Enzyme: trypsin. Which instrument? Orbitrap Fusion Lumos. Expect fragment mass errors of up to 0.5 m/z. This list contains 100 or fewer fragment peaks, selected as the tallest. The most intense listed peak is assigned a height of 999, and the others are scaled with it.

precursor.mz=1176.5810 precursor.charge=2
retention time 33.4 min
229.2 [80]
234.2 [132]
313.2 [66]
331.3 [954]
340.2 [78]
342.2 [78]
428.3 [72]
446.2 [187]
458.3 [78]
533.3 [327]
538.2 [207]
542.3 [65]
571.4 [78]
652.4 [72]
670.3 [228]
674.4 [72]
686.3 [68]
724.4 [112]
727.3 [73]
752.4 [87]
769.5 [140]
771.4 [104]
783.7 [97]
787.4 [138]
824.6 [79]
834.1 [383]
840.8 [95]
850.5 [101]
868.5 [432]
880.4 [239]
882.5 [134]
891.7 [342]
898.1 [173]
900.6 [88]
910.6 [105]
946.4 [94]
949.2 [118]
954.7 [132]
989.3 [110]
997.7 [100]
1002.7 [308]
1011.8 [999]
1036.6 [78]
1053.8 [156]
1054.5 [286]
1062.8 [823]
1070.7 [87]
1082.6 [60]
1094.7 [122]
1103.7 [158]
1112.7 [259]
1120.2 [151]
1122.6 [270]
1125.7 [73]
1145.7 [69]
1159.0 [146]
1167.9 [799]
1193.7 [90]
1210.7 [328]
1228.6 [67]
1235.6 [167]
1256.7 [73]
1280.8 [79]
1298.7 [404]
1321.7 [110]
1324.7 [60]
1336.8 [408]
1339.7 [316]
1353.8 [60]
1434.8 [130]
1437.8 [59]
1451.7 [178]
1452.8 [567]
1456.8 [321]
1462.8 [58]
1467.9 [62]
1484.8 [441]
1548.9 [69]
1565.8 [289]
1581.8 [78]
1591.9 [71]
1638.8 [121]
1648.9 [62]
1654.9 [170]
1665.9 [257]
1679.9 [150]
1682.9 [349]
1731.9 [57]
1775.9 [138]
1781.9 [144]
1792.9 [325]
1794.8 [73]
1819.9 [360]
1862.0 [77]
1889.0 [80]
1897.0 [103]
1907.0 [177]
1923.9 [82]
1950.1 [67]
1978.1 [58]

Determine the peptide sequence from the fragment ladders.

The precursor, m/z 1176.5810 with charge state 2+, has neutral mass 2351.147 Da.

y ladder, read from the C-terminal end, beginning with water plus a proton (19.018):
y2 234.2: +215.2 = perhaps K/Q + S, or N + T (order unknown)
y3 331.3: +97.1 = P
y4 446.2: +114.9 = D
y5 533.3: +87.1 = S
y6 670.3: +137.0 = H
y7 771.4: +101.1 = T
y8 868.5: +97.1 = P
y9 1054.5: +186.0 = W
y10 1210.7: +156.2 = R
y11 1339.7: +129.0 = E
y12 1452.8: +113.1 = L/I
y13 1565.8: +113.0 = L/I
y15 1781.9: +216.1 = perhaps D + T, or E + S (order unknown)
y16 1897.0: +115.1 = D
From the final y ion to the full peptide (MH+): 455.2 = a stretch of undetermined residues

b fragments, read from the N-terminus, starting with one proton (1.007):
b2 229.2: +228.2 = perhaps D + L/I, or E + V, or M + P, or N + N (order unknown)
b3 342.2: +113.0 = L/I
b5 571.4: +229.2 = perhaps D + N, or K/Q + T (order unknown)
b6 686.3: +114.9 = D
b7 787.4: +101.1 = T
b8 900.6: +113.2 = L/I
b ion 1298.7: +398.1 = a stretch of undetermined residues
b ion 1484.8: +186.1 = W
b ion 1581.8: +97.0 = P
b ion 1682.9: +101.1 = T
b ion 1819.9: +137.0 = H
b ion 1907.0: +87.1 = S

From b 342.2, y 1897.0 and the neutral mass: 114.0 = N

From these steps alone: <228.2>LNDDTLLERWPTHSDP<215.2>. Leu and Ile weigh the same, so both are written L.

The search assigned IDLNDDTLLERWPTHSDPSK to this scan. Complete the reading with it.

The gap of 228.2 is ID, calculated 228.111.
The gap of 215.2 is SK, calculated 215.127.
Whole peptide: calculated 2351.139 Da, measured 2351.147.

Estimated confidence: confident
Peak assignments: b_2 (229.2); y_2 (234.2); y_3-H2O (313.2); y_3 (331.3); b_3 (342.2); y_4 (446.2); y_5 (533.3); b_5 (571.4); y_6-H2O (652.4); y_6 (670.3); b_6 (686.3); b_7-H2O (769.5); y_7 (771.4); y_13++ (783.7); b_7 (787.4); y_14++ (834.1); y_8-H2O (850.5); y_8 (868.5); b_8-H2O (882.5); y_15++ (891.7); b_8 (900.6); b_15++ (910.6); y_16++ (949.2); b_17++ (1011.8); y_9-H2O (1036.6); y_9 (1054.5); y_18++ (1062.8); b_19++ (1103.7); y_19++ (1120.2); b_10-NH3 (1125.7); prec-H2O++ (1167.9); y_10-NH3 (1193.7); y_10 (1210.7); b_11-H2O (1280.8); b_11 (1298.7); y_11-H2O (1321.7); y_11 (1339.7); y_12-H2O (1434.8); y_12 (1452.8); b_12-NH3 (1467.9); b_12 (1484.8); y_13-NH3 (1548.9); y_13 (1565.8); b_13 (1581.8); y_14-H2O (1648.9); b_14-NH3 (1665.9); b_14 (1682.9); y_15 (1781.9); b_15 (1819.9); b_16-H2O (1889.0); y_16 (1897.0); b_16 (1907.0)